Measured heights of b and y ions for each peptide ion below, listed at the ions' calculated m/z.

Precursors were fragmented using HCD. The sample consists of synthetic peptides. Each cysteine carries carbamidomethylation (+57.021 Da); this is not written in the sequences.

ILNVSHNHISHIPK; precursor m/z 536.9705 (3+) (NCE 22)
147.113/8(y1) 227.175/160(b2) 244.166/93(y2) 341.218/39(b3) 347.716/7(y6²⁺) 440.287/7(b4) 458.243/34(b8²⁺) 514.785/31(b9²⁺) 541.796/20(y9²⁺) 581.341/48(y5)
585.312/133(y10²⁺) 626.831/38(b11²⁺) 634.847/95(y11²⁺) 683.373/129(b12²⁺) 691.868/999(y12²⁺) 694.425/11(y6) 748.410/271(y13²⁺) 915.480/11(b8)

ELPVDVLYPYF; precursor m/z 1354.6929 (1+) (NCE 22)
426.202/110(y3) 589.266/228(y4) 653.350/178(b6) 702.350/32(y5) 766.435/336(b7) 916.445/11(y7) 929.498/999(b8) 1026.551/39(b9) 1112.566/69(y9) 1189.614/155(b10)

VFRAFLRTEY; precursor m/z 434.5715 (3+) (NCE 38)
182.081/214(y1) 202.126/9(b3²⁺) 247.144/19(b2) 311.124/7(y2) 403.245/79(b3) 412.171/9(y3) 445.772/95(b7²⁺) 474.282/62(b4) 496.295/36(b8²⁺) 528.285/130(y8²⁺)
560.817/57(b9²⁺) 568.273/137(y4) 601.819/999(y9²⁺) 621.351/65(b5) 681.357/159(y5) 734.435/32(b6) 828.425/83(y6) 899.462/230(y7)

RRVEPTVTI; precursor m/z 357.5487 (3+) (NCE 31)
132.102/461(y1) 157.108/28(b2²⁺) 233.150/174(y2) 271.164/540(b4²⁺) 313.210/21(b2) 319.690/120(b5²⁺) 370.214/999(b6²⁺) 412.278/23(b3) 419.748/258(b7²⁺) 470.272/47(b8²⁺)
541.320/41(b4) 739.421/73(b6) 838.489/29(b7)

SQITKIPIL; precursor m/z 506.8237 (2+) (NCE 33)
132.102/210(y1) 216.098/999(b2) 245.186/56(y2) 329.182/101(b3) 342.239/579(y3) 384.734/90(b7²⁺) 430.230/91(b4) 455.323/102(y4) 558.325/52(b5) 583.418/48(y5)
671.409/308(b6) 684.465/149(y6) 768.461/93(b7) 797.549/119(y7) 881.545/58(b8)

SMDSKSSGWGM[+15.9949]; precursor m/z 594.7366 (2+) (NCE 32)
166.053/813(y1) 219.080/319(b2) 223.075/999(y2) 334.107/160(b3) 409.154/112(y3) 421.139/70(b4) 466.175/54(y4) 512.214/35(b10²⁺) 549.234/66(b5) 553.208/59(y5)
636.266/68(b6) 640.240/109(y6) 723.298/32(b7) 768.334/135(y7) 780.319/78(b8) 855.367/306(y8) 966.399/105(b9) 970.393/940(y9) 1023.420/111(b10) 1101.434/20(y10)

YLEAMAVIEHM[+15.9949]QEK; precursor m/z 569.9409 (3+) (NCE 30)
147.113/167(y1) 277.155/668(b2) 406.197/70(b3) 465.721/117(y7²⁺) 515.255/135(y8²⁺) 550.774/236(y9²⁺) 616.294/264(y10²⁺) 651.813/587(y11²⁺) 652.804/147(b11²⁺) 688.308/374(y5)
716.334/999(y12²⁺) 716.834/898(b12²⁺) 772.876/293(y13²⁺) 817.351/460(y6) 930.435/716(y7) 1029.503/271(y8) 1100.541/202(y9) 1231.581/45(y10)

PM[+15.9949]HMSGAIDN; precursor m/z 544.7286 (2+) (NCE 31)
133.061/999(y1) 245.095/34(b2) 248.088/791(y2) 329.128/80(b6²⁺) 361.172/75(y3) 364.646/322(b7²⁺) 382.154/103(b3) 421.188/67(b8²⁺) 478.702/475(b9²⁺) 513.195/120(b4)
600.227/85(b5) 657.248/142(b6) 728.285/992(b7) 841.370/373(b8) 956.396/146(b9)

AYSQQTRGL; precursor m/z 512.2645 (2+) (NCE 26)
132.102/7(y1) 189.123/34(y2) 235.108/290(b2) 287.669/6(y5²⁺) 322.140/68(b3) 345.224/55(y3) 351.698/36(y6²⁺) 395.214/194(y7²⁺) 418.206/13(b7²⁺) 446.272/174(y4)
446.717/13(b8²⁺) 450.198/15(b4) 476.746/101(y8²⁺) 574.331/334(y5) 578.257/23(b5) 679.305/10(b6) 702.389/178(y6) 789.421/999(y7) 835.406/34(b7) 892.427/10(b8)
952.485/20(y8)

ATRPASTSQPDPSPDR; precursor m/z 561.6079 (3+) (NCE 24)
173.092/15(b2) 175.119/25(y1) 194.103/4(y3²⁺) 286.145/214(y5²⁺) 292.661/9(b6²⁺) 329.193/63(b3) 343.185/66(b7²⁺) 343.659/12(y6²⁺) 386.701/82(b8²⁺) 387.199/74(y3)
392.185/891(y7²⁺) 426.246/2(b4) 450.730/326(b9²⁺) 456.215/22(y8²⁺) 474.231/24(y4) 497.283/41(b5) 499.257/19(b10²⁺) 550.254/12(y10²⁺) 556.770/39(b11²⁺) 571.283/999(y5)
584.315/78(b6) 648.813/3(b13²⁺) 677.815/3(y13²⁺) 685.363/204(b7) 686.310/73(y6) 754.852/2(b15²⁺) 755.866/5(y14²⁺) 772.395/172(b8) 783.363/987(y7) 900.453/673(b9)
911.422/20(y8) 998.454/5(y9) 1112.533/43(b11)

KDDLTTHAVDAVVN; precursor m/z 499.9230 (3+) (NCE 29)
133.061/766(y1) 232.129/172(y2) 244.129/22(b2) 359.156/16(b3) 406.201/57(b7²⁺) 441.719/129(b8²⁺) 548.767/526(b10²⁺) 584.286/999(b11²⁺) 633.820/345(b12²⁺) 674.336/17(b6)
683.354/28(b13²⁺) 882.432/30(b8) 981.500/26(b9) 1167.564/76(b11) 1266.632/58(b12)

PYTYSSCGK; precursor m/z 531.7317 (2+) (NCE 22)
147.113/11(y1) 204.134/24(y2) 261.123/588(b2) 362.171/198(b3) 364.165/26(y3) 401.674/9(y7²⁺) 451.197/53(y4) 483.205/32(y8²⁺) 525.234/40(b4) 538.229/184(y5)
612.266/15(b5) 701.292/269(y6) 802.340/999(y7) 859.329/2(b7) 916.351/3(b8) 965.403/245(y8)

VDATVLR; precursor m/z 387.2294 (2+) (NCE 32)
175.119/400(y1) 215.103/352(b2) 288.203/83(y2) 387.271/177(y3) 488.319/240(y4) 559.356/733(y5) 674.383/999(y6)